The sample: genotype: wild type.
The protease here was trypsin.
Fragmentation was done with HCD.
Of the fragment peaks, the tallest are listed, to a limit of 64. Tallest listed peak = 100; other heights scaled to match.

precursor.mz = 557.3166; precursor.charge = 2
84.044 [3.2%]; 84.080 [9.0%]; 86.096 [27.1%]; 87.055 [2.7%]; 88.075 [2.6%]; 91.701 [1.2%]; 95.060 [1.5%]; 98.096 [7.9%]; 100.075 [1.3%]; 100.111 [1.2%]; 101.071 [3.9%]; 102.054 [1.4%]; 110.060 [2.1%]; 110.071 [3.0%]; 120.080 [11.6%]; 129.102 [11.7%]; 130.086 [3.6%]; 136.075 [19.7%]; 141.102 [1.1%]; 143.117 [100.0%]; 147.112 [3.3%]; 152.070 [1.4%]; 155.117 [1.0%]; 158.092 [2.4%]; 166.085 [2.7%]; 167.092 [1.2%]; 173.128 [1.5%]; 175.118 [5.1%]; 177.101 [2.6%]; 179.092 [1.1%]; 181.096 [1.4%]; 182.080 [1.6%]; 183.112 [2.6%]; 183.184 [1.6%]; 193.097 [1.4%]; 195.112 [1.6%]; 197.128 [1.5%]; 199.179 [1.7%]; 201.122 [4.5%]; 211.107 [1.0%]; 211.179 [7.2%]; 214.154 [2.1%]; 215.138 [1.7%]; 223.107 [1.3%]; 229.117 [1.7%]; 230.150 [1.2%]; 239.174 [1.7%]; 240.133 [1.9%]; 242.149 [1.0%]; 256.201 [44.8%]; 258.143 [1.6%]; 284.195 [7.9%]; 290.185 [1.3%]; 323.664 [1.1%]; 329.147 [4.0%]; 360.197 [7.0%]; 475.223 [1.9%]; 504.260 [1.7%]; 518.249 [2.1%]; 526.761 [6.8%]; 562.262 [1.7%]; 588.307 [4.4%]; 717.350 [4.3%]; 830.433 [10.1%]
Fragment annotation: 175.118: y1, 360.197: y3, 475.223: y4, 588.307: y5, 717.350: y6, 830.433: y7, 284.195: b2, 158.092: y1-NH3, 143.117: a1, 256.201: a2, 201.122: internal ID-CO, 229.117: internal ID, 84.044: imm. E-H2O, 86.096: imm. L/I, 87.055: imm. N, 102.054: imm. E
ID: [Carbamidomethyl]-IILEIDNAR, moderate
Observed mass: 1112.619 Da